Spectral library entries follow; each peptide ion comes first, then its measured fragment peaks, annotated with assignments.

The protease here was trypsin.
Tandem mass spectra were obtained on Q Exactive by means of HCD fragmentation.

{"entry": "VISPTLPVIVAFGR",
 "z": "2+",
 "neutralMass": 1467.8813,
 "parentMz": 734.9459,
 "ms2": [[120.081, 0.038, "imm. F"], [136.075, 0.112], [143.117, 0.040, "int. VA-28"], [157.133, 0.040], [169.133, 0.023, "int. PV-28"], [171.112, 0.041, "int. VA"], [175.118, 0.050, "y1"], [181.096, 0.077, "int. PT-18"], [185.091, 0.033, "int. SP"], [185.128, 0.029], [185.164, 0.281, "a2"], [187.143, 0.031], [197.128, 0.025, "int. PV"], [199.107, 0.063, "int. PT"], [201.122, 0.041, "int. IS"], [213.159, 0.213, "b2"], [232.140, 0.028, "y2"], [242.148, 0.030], [268.128, 0.088, "int. SPT-18"], [286.138, 0.105, "int. SPT"], [294.179, 0.112, "int. PTL-18"], [300.190, 0.083, "b3"], [312.190, 0.051, "int. PTL"], [337.164, 0.044], [363.202, 0.031], [371.228, 0.056], [381.211, 0.117], [399.222, 0.092, "int. ISPT"], [429.761, 0.082, "y8(2+)"], [430.269, 0.038], [450.245, 0.039, "y4"], [461.245, 0.033], [480.275, 0.027, "b5-18"], [486.303, 0.032, "y9(2+)"], [498.289, 0.045, "b5"], [501.313, 0.026], [549.313, 0.058, "y5"], [572.351, 0.026], [576.271, 0.029], [585.354, 0.157, "y11(2+)"], [593.365, 0.028, "b6-18"], [611.377, 0.028, "b6"], [619.862, 0.035, "y12-18(2+)"], [628.869, 0.061, "y12(2+)"], [629.379, 0.025], [643.384, 0.040], [655.317, 0.022], [662.395, 0.055, "y6"], [673.324, 0.089], [685.311, 0.033], [761.467, 0.032, "y7"], [771.444, 0.047], [798.398, 0.032], [799.400, 0.040], [858.515, 1.000, "y8"], [912.485, 0.027], [931.484, 0.022], [932.472, 0.025], [971.598, 0.070, "y9"], [1018.498, 0.030], [1019.502, 0.046], [1072.652, 0.068, "y10"], [1169.698, 0.214, "y11"], [1256.730, 0.248, "y12"]]}
Certainty: 99%